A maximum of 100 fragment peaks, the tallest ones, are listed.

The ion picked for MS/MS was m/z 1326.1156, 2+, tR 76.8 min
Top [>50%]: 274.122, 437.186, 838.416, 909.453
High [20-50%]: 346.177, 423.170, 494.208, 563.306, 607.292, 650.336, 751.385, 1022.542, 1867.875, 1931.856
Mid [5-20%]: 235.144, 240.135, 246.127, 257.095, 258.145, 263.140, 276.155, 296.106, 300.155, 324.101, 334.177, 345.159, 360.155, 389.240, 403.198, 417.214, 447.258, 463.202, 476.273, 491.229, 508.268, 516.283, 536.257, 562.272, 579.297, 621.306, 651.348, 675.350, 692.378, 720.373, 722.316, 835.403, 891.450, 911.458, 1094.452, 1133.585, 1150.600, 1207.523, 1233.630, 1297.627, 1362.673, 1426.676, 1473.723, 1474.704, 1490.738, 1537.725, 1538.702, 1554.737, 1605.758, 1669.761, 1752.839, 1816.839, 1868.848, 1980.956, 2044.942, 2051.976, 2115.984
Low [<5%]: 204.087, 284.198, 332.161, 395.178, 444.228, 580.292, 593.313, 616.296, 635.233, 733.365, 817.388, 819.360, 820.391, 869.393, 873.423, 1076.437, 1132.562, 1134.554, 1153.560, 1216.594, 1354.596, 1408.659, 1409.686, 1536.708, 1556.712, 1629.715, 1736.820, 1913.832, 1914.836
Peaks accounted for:
mz,ion
235.144,int(YV-CO)
246.127,a(2)
258.145,y(2)-H2O
263.140,int(YV)
274.122,b(2)
276.155,y(2)
284.198,int(VAL)
296.106,int(C(+57.02)Y-CO)
300.155,int(ALD)
324.101,int(C(+57.02)Y)
334.177,int(YVA)
389.240,y(3)
423.170,int(C(+57.02)YV)
437.186,b(3)
447.258,int(YVAL)
476.273,y(4)
494.208,int(C(+57.02)YVA)
536.257,b(4)
563.306,y(5)
579.297,a(5)
607.292,b(5)
650.336,y(6)
692.378,a(6)
720.373,b(6)
751.385,y(7)
817.388,b(7)-H2O
835.403,b(7)
838.416,y(8)
891.450,y(9)-H2O
909.453,y(9)
1022.542,y(10)
1150.600,y(11)
1233.630,y(12)-CH4SO
1297.627,y(12)
1354.596,b(11)
1362.673,y(13)-CH4SO
1408.659,y(13)-H2O
1426.676,y(13)
1490.738,y(14)-CH4SO
1536.708,y(14)-H2O
1554.737,y(14)
1605.758,y(15)-CH4SO
1669.761,y(15)
1752.839,y(16)-CH4SO
1816.839,y(16)
1913.832,y(17)-H2O
1914.836,y(17)-NH3
1931.856,y(17)
1980.956,y(18)-CH4SO
2044.942,y(18)
2051.976,y(19)-CH4SO
2115.984,y(19)
Ranked matches:
1) LC(+57.02)YVALDFDQEM(+15.99)QIASTSSSLEK: 0.99
Chemical formula: C113H179N27O42S2
Cleavages seen: 20 of 22
Protein match: Actin (DPMN_090930, A0A9D4KZI6)
Location: 217-239
Neutral mass: 2650.217 Da
Residues the ladder does not order: L1-C2, E22-K23

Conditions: Taxon: Dreissena polymorpha. The protease here was trypsin. The mass spectrometer used for acquisition was Q Exactive.